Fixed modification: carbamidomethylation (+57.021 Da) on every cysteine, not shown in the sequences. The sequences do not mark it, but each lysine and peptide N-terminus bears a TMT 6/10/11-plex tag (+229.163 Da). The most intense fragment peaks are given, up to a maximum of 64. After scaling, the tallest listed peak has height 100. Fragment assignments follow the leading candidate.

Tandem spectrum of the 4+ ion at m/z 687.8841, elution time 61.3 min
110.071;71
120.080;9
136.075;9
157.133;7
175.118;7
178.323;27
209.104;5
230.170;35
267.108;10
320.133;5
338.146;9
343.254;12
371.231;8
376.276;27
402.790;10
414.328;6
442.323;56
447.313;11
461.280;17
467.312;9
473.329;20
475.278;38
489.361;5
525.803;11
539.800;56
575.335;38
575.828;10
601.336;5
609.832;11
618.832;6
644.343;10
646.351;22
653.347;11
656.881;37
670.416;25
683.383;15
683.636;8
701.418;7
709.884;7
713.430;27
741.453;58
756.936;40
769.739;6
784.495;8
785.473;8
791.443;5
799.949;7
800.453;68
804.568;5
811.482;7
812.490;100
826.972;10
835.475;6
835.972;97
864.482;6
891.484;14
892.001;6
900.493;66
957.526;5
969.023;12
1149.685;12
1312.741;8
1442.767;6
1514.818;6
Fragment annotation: 376.276 -> y1; 447.313 -> y2; 804.568 -> y3; 402.790 -> y3 2+; 467.312 -> y4 2+; 1149.685 -> y6; 1312.741 -> y7; 656.881 -> y7 2+; 756.936 -> y9 2+; 800.453 -> y10 2+; 835.972 -> y11 2+; 900.493 -> y12 2+; 969.023 -> y13 2+; 646.351 -> y13 3+; 769.739 -> y17 3+; 343.254 -> b1; 442.323 -> b2; 670.416 -> b4; 741.453 -> b5; 812.490 -> b6; 475.278 -> b7 2+; 539.800 -> b8 2+; 618.832 -> b10 2+; 791.443 -> y10-H2O 2+; 826.972 -> y11-H2O 2+; 891.484 -> y12-H2O 2+; 609.832 -> b10-H2O 2+; 653.347 -> b11-H2O 2+; 709.884 -> b12-H2O 2+; 414.328 -> a2; 784.495 -> a6; 683.383 -> prec-H2O 4+; 209.104 -> AH internal; 267.108 -> HE internal; 320.133 -> AHE-H2O internal; 338.146 -> AHE internal; 110.071 -> imm. H; 136.075 -> imm. Y; 230.170 -> whole tag; 683.636 -> prec-H2O 4+ iso1
Peptide call: LVPMAAHEASSLYSEEKAK [0.99]
Modified residues: only the fixed ones
Chemical formula: C114[13C]12H205N26[15N]3O36S
Matched intensity: 79%
Taxon: Homo sapiens
Measured neutral mass: 2747.507 Da
Order not fixed by the main ion series: P3-M4, S11-L12, S14-E15

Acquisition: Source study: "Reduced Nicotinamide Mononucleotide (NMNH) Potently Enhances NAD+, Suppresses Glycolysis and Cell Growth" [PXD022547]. Source species: Homo sapiens. Experimental condition: material: cultured cells. Cleaved with trypsin. Acquired on Orbitrap Fusion Lumos with HCD.